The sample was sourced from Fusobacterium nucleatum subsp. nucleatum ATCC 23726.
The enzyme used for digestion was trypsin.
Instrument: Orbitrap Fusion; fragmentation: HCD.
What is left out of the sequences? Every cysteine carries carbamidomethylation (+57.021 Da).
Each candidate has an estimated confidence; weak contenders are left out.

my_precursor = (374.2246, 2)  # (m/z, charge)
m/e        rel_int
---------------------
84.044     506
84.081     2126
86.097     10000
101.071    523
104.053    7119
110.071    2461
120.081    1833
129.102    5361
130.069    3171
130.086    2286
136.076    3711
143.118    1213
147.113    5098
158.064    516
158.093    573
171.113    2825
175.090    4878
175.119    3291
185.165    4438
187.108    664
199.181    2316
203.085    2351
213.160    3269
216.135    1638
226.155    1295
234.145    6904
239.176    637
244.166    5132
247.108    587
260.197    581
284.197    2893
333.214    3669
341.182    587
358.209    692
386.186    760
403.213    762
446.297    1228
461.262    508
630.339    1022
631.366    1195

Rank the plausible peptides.
1. MAVIVSK	confident, 99%

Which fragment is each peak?
Imm-K-NH3 = 84.081 | Imm-L/I = 86.097 | Imm-M = 104.053 | y(1)-H2O = 129.102 | y(1)-NH3 = 130.086 | internal AV-CO = 143.118 | y(1) = 147.113 | internal AV = 171.113 | a(2) = 175.090 | internal VI-CO = 185.165 | internal VS = 187.108 | b(2) = 203.085 | internal VI = 213.160 | y(2)-H2O = 216.135 | y(2) = 234.145 | internal AVI = 284.197 | y(3) = 333.214 | y(4) = 446.297